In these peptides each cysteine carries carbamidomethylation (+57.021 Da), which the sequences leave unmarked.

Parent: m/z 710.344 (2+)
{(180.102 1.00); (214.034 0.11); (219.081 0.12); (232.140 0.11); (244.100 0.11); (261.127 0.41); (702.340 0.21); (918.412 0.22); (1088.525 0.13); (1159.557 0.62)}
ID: IM(+15.99)AGLDTPSNGEAK
Estimated confidence: probable
Modified residues: oxidation on M2
Elemental formula: C58H98N16O23S
Calculated mass: 1418.6711 Da
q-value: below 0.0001
Observed mass: 1418.673 Da
Order not fixed by the main ion series: I1-M2, G4-L5, D6-T7, P8-K14
Peak labels:
1159.557	y12
261.127	b2
918.412	y9
702.340	y7
1088.525	y11
219.081	internal-M(+15.99)A

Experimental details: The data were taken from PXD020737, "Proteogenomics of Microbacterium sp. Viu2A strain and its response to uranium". The sample was prepared from Microbacterium sp. Proteins separated briefly by SDS-PAGE, excised as polyacrylamide bands, trypsin-digested; peptides analysed by nanoLC-MS/MS on a Q Exactive HF with a 180-min gradient. Sample details: strain: Viu2A. Proteins were proteolysed with trypsin. These spectra were measured on Q Exactive HF.